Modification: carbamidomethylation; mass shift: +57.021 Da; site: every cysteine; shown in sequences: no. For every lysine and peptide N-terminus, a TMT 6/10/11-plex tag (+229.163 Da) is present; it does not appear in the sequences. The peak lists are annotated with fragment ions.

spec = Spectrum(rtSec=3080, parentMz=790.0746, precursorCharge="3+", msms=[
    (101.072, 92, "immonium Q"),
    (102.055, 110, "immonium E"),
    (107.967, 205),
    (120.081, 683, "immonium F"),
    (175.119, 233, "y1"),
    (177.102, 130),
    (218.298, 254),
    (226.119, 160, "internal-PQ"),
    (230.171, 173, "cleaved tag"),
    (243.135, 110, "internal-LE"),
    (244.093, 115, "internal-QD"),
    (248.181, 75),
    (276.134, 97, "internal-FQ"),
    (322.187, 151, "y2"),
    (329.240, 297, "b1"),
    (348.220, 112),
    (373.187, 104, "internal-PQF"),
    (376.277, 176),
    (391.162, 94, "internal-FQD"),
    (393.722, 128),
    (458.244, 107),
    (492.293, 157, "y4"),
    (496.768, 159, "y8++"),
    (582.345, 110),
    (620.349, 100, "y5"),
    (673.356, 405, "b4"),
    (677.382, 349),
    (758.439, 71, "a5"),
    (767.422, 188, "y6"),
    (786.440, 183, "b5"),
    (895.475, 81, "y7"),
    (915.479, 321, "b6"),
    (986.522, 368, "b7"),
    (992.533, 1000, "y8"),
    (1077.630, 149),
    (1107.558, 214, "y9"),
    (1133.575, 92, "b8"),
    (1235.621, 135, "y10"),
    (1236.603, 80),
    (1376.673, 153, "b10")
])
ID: VPSCLEAFQDPQFQGLFR (almost certain)
Modified residues: only the fixed ones | Precursor mass error: +5.7 ppm | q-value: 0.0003 | Measured neutral mass: 2367.202 Da | Order not shown by the fragments: P2-C4, G15-L16

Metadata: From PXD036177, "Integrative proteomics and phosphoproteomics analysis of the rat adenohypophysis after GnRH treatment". Taxon: Rattus norvegicus. Experimental condition: material: adenohypophysis; multiplexed conditions: negative control and GnRH (gonadorelin) treated. Digestion: trypsin. Which instrument and fragmentation? Q Exactive HF and HCD.